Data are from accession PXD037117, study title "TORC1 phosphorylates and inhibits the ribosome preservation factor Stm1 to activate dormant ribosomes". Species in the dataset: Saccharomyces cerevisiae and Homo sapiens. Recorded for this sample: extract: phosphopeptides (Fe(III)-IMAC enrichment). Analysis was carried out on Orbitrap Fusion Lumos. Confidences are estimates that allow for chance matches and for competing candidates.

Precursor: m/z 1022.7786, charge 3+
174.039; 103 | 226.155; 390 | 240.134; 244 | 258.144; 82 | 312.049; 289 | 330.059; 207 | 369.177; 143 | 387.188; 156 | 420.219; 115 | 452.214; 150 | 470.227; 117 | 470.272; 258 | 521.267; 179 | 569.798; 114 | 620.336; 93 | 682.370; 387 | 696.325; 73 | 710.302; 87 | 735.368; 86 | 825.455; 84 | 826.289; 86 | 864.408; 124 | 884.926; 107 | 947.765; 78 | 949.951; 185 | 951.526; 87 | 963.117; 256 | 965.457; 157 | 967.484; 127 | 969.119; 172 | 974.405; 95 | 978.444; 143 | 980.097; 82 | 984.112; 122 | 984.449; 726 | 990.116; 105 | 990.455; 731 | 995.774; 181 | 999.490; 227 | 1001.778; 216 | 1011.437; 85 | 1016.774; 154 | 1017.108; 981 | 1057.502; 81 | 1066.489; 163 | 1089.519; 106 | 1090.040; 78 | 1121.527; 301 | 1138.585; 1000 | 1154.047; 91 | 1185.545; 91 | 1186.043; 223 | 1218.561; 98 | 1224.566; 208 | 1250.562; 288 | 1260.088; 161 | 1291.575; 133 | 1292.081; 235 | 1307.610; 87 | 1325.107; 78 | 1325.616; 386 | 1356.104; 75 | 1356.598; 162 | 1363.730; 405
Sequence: EKET(+79.97)EEEDVEM(+15.99)EEPKPSENLQPTPR
Conf.: near certain
Molecular formula: C123H197N32O55PS
Error: +2.6 ppm
Intensity explained: 51%
Cleavages seen: 10 of 24
Neutral mass: 3065.314 Da
Peak labels: int(PK) (226.155), b2-H2O (240.134), b2 (258.144), b3-H2O (369.177), b3 (387.188), b4-H3PO4 (470.227), y4 (470.272), y9^2 (521.267), y10^2 (569.798), y12^2 (682.370), y7 (825.455), b6 (826.289), y15^2 (884.926), prec-H3PO4^3 (990.116), y17-NH3^2 (990.455), prec-H2O^3 (1016.774), prec-NH3^3 (1017.108), y10 (1138.585), y20^2 (1185.545), y20^2 isotope (1186.043), y22-H3PO4^2 (1291.575), y22-H3PO4^2 isotope (1292.081), y23-H3PO4^2 (1356.104), y23-H3PO4^2 isotope (1356.598), y12 (1363.730)